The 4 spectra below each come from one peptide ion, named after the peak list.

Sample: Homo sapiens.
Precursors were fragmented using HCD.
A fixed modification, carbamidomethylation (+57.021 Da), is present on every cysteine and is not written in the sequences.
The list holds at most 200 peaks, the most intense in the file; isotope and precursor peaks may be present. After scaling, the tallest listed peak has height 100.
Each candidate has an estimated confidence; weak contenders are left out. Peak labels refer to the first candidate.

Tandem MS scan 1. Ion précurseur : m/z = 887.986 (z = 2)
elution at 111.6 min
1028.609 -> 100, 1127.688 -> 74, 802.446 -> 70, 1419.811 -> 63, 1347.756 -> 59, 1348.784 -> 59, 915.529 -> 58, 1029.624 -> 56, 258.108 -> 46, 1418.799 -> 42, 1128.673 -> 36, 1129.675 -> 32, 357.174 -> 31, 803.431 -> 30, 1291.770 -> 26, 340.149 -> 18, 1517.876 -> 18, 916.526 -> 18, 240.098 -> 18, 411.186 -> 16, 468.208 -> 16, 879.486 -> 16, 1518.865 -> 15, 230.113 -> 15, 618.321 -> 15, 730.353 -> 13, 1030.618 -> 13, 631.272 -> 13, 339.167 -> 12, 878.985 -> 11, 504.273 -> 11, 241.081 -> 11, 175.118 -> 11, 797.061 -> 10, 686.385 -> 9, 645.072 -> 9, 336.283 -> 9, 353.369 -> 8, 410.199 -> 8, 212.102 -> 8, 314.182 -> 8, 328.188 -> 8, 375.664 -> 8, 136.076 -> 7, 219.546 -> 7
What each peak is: {"175.12": "y1", "504.27": "y4", "618.32": "y5", "802.45": "y7", "915.53": "y8", "1028.61": "y9", "1127.69": "y10", "1347.76": "y12", "1418.80": "y13", "1517.88": "y14", "258.11": "b2", "357.17": "b3", "240.10": "b2-H2O", "241.08": "b2-NH3", "339.17": "b3-H2O", "340.15": "b3-NH3", "410.20": "b4-H2O", "411.19": "b4-NH3", "468.21": "b5-NH3", "631.27": "b6-NH3", "730.35": "b7-NH3", "230.11": "a2", "878.99": "precursor-H2O^2+", "879.49": "precursor-NH3^2+", "136.08": "imm Y", "916.53": "y8 isotope", "1419.81": "y13 isotope"}
Best candidate: QEVAGYVLIALNTVER
Match probability: 99%
Competing matches: none in contention
Calculated monoisotopic mass: 1773.9625 Da; Protein: Epidermal growth factor receptor (EGFR, P00533)

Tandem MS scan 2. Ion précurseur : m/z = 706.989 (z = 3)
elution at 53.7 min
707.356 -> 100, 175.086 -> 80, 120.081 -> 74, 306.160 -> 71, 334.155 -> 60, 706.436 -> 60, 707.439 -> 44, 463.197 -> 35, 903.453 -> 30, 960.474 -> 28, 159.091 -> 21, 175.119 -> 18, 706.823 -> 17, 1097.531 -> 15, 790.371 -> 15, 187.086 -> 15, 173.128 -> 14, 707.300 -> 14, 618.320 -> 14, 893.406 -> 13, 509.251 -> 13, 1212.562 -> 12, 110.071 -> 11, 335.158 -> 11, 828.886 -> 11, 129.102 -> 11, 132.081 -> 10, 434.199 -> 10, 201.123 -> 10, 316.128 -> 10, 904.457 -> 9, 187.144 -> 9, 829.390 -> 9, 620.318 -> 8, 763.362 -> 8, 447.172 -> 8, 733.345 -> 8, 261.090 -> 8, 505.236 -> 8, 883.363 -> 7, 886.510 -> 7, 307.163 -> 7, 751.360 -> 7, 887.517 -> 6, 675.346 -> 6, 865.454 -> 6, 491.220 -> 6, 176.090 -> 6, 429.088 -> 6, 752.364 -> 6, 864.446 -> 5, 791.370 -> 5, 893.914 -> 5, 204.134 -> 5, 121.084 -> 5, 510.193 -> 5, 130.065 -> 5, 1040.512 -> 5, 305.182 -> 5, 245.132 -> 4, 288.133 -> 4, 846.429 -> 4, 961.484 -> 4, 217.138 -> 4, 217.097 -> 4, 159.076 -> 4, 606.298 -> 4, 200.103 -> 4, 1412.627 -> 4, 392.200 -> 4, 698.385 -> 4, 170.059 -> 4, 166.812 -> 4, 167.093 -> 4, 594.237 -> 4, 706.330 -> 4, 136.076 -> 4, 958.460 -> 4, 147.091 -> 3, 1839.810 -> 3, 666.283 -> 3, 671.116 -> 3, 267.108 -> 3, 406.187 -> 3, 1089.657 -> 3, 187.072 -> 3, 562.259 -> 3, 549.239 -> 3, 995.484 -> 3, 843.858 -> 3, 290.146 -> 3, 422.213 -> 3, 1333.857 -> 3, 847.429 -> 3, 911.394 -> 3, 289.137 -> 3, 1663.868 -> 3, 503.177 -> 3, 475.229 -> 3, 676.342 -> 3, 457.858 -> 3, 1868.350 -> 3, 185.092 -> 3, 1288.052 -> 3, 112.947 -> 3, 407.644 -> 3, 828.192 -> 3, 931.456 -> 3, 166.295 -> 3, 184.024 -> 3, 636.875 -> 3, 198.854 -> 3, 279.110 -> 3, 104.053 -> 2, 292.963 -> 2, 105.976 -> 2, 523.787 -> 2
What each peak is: {"434.20": "y4", "491.22": "y5", "562.26": "y6", "675.35": "y7", "790.37": "y8", "903.45": "y9", "960.47": "y10", "1097.53": "y11", "1412.63": "y14", "763.36": "y15^2+", "828.89": "y16^2+", "893.41": "y17^2+", "334.16": "b2", "463.20": "b3", "594.24": "b4", "306.16": "a2", "159.08": "internal-GE-CO", "187.07": "internal-GE", "217.14": "internal-MI-CO", "245.13": "internal-MI", "261.09": "internal-EM", "267.11": "internal-EH", "288.13": "internal-WE-CO", "316.13": "internal-WE", "447.17": "internal-WEM", "104.05": "imm M", "110.07": "imm H", "120.08": "imm F", "159.09": "imm W", "121.08": "imm F isotope", "307.16": "a2 isotope", "335.16": "b2 isotope", "791.37": "y8 isotope", "829.39": "y16^2+ isotope", "893.91": "y17^2+ isotope", "904.46": "y9 isotope", "961.48": "y10 isotope"}
Best candidate: FWEMIGEEHGIDLAGSDRG
Match probability: 99%
Competing matches: none in contention
Calculated monoisotopic mass: 2117.9477 Da; Protein: Tubulin beta-1 chain (TUBB1, Q9H4B7)

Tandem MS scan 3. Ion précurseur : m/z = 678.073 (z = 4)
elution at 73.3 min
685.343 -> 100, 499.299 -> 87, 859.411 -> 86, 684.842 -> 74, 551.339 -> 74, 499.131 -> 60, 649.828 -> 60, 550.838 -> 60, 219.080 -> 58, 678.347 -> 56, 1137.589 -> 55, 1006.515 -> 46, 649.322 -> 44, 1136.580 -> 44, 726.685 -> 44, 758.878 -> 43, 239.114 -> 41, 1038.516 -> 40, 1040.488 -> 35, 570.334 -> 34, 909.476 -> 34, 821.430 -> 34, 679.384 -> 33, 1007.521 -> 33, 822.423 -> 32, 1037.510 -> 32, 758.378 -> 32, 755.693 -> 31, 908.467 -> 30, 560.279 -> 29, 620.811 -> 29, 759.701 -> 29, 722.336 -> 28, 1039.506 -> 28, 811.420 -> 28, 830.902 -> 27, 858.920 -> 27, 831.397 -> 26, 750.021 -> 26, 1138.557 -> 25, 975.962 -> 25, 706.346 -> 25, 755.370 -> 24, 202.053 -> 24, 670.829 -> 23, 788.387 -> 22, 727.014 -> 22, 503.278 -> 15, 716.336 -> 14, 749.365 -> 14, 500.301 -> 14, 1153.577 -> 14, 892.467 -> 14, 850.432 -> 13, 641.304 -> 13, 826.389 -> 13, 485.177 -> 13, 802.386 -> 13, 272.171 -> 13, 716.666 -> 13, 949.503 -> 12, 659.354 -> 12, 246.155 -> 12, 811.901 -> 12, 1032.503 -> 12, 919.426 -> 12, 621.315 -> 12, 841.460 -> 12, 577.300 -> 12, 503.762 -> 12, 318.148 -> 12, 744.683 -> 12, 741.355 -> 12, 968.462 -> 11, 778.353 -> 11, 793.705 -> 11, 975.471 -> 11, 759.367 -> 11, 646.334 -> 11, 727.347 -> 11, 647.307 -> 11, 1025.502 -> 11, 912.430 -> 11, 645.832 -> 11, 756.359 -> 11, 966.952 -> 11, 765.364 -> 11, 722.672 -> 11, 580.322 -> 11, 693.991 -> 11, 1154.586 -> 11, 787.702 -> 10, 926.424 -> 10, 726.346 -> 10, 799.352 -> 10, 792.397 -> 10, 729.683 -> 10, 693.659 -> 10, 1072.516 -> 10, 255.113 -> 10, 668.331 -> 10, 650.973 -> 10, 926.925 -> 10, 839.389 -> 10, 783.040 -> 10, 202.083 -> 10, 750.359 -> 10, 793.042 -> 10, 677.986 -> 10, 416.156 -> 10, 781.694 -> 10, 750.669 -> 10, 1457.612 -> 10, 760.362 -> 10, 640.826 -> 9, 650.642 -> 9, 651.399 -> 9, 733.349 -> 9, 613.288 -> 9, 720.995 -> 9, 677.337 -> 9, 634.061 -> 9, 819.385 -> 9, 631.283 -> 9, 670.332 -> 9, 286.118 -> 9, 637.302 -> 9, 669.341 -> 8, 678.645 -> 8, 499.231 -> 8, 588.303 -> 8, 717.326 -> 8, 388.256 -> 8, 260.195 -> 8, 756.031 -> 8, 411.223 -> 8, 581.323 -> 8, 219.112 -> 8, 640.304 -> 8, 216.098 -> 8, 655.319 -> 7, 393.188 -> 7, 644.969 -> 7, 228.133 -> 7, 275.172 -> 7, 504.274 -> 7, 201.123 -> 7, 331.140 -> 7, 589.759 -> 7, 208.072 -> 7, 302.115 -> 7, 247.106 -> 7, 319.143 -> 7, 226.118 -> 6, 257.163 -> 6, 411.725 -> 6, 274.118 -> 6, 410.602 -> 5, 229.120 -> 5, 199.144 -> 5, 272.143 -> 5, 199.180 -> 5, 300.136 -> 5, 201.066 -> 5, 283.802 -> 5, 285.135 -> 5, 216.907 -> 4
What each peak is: {"246.16": "y2", "499.30": "y5", "570.33": "y6", "821.43": "y9", "411.22": "y9^2+", "892.47": "y10", "949.50": "y11", "1006.52": "y12", "503.76": "y12^2+", "1153.58": "y13", "577.30": "y13^2+", "620.81": "y14^2+", "649.32": "y15^2+", "684.84": "y16^2+", "758.38": "y17^2+", "858.92": "y20^2+", "749.37": "y17-H2O^2+", "668.33": "b6-CH4SO", "202.08": "internal-GGS", "216.10": "internal-AGS", "226.12": "internal-APG", "228.13": "internal-GVA", "411.73": "y9^2+ isotope", "500.30": "y5 isotope", "621.32": "y14^2+ isotope", "649.83": "y15^2+ isotope", "669.34": "b6-CH4SO isotope", "685.34": "y16^2+ isotope", "758.88": "y17^2+ isotope", "1007.52": "y12 isotope", "1154.59": "y13 isotope"}
Best candidate: IEM[Oxidation]ERGNFGGSFAGSFGGAGGHAPGVAR
Match probability: 90%
Competing matches: none in contention
Calculated monoisotopic mass: 2708.2514 Da; Protein: Heterogeneous nuclear ribonucleoprotein M (HNRNPM, P52272)

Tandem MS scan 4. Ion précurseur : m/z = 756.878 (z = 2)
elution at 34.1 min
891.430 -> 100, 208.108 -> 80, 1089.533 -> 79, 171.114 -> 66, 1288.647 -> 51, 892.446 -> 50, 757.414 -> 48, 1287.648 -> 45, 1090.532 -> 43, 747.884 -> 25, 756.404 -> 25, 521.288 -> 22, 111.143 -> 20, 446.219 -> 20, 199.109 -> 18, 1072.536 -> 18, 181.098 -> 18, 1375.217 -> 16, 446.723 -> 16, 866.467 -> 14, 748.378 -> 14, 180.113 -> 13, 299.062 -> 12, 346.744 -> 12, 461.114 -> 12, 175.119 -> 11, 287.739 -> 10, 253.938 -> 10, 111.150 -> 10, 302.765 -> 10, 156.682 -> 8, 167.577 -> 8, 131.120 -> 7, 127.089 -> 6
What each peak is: {"175.12": "y1", "521.29": "y4", "891.43": "y8", "446.22": "y8^2+", "1089.53": "y10", "1287.65": "y12", "208.11": "b2-H2O", "747.88": "precursor-H2O^2+", "171.11": "internal-PT-CO", "181.10": "internal-PT-H2O", "199.11": "internal-PT", "446.72": "y8^2+ isotope", "1090.53": "y10 isotope", "1288.65": "y12 isotope"}
Best candidate: QPPTPTPASDAFQR
Match probability: 90%
Competing matches: none in contention
Calculated monoisotopic mass: 1511.7369 Da; Protein: Oncostatin-M (OSM, P13725)